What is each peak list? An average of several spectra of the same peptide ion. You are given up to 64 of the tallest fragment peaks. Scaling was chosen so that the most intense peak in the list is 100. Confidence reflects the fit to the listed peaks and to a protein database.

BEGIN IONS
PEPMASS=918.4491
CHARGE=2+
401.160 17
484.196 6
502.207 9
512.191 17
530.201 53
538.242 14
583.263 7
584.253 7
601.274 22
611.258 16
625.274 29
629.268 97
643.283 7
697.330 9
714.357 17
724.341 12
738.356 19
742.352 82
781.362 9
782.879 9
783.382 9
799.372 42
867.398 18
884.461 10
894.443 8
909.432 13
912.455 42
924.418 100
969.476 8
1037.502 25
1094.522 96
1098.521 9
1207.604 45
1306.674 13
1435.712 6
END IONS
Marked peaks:
401.160,b(4)
502.207,a(5)
512.191,b(5)-H2O
530.201,b(5)
538.242,y(4)
601.274,a(6)
611.258,b(6)-H2O
625.274,y(5)
629.268,b(6)
714.357,a(7)
724.341,b(7)-H2O
738.356,y(6)
742.352,b(7)
781.362,b(8)-H2O
782.879,y(14)^2+
783.382,y(14)^2+ iso1
799.372,b(8)
867.398,y(7)
884.461,a(9)
894.443,b(9)-H2O
909.432,p-H2O^2+
912.455,b(9)
924.418,y(8)
969.476,b(10)
1037.502,y(9)
1094.522,y(10)
1098.521,b(11)
1207.604,y(11)
1306.674,y(12)
1435.712,y(13)
Best match: N[Deamidated]GVEEVLGLGELSDFEK
Probability correct: 99%
Also possible: none in contention
PTMs: deamidation on N1; Chemical formula: C80H126N18O31; Intensity explained: 96%; Backbone bonds with an ion: 11 of 16

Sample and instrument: Species of origin: Zea mays. Dissociation method: CID.